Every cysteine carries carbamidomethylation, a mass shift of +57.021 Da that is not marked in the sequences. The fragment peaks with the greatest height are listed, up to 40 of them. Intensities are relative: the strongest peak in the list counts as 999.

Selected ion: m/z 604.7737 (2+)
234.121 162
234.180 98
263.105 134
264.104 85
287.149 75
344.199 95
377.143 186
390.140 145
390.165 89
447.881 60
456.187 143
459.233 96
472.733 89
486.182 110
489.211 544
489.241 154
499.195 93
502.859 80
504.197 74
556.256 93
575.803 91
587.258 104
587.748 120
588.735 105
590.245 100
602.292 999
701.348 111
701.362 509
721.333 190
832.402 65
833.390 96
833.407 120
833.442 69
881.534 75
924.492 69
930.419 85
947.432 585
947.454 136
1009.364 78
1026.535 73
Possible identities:
1. NFDMVIVY(+79.97)K - 0.99
Modifications: phosphorylation on Y8; Molecular formula: C53H82N11O17PS; Theoretical neutral mass: 1207.5348 Da; Intensity explained: 55%; Backbone bonds with an ion: 6 of 8; Protein: FACT complex subunit SPT16 (SUPT16H, Q9Y5B9); Neutral mass: 1207.533 Da; Residues the ladder does not order: N1-F2, Y8-K9
Interpreted peaks:
* 602.292 = y4
* 947.432 = y7
* 489.211 = y3
* 701.362 = y5
* 377.143 = b3
* 234.121 = a2
* 390.140 = y2
* 456.187 = internal IVY(+79.97)
* 344.199 = internal MVI
* 930.419 = y7-NH3
* 832.402 = y6

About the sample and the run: The sample was taken from Homo sapiens. Sample details: strain: HEK293T; material: cell lysate; extract: TiO2 phosphopeptide enrichment. Proteins were proteolysed with trypsin.